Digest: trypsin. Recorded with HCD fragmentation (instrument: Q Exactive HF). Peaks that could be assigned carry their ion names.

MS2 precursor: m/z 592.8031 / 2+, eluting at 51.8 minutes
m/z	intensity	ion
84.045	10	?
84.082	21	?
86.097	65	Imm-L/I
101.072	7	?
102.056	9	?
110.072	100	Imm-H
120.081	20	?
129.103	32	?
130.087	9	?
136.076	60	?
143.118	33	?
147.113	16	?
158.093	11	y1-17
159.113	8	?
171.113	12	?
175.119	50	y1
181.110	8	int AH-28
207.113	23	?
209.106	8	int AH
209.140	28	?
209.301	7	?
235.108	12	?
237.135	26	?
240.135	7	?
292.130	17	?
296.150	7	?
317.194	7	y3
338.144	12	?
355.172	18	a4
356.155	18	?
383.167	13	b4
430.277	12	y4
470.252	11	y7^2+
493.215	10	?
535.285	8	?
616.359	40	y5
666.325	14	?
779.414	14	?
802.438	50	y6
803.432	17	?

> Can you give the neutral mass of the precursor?
1183.592 Da, the result of (m/z minus 1.00728) times 2.

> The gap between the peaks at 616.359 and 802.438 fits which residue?
The difference is 186.079, which corresponds to tryptophan (W), residue mass 186.079.

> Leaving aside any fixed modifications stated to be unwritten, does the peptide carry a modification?
Modifications to report: none.

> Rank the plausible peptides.
SSAHWWLAAR (0.99)
Probable second peptide in the scan: AYGILMATTSR, charge 2, m/z 592.31; its peaks: b2 235.108, b3 292.130, y5 535.285, y6 666.325, y7 779.414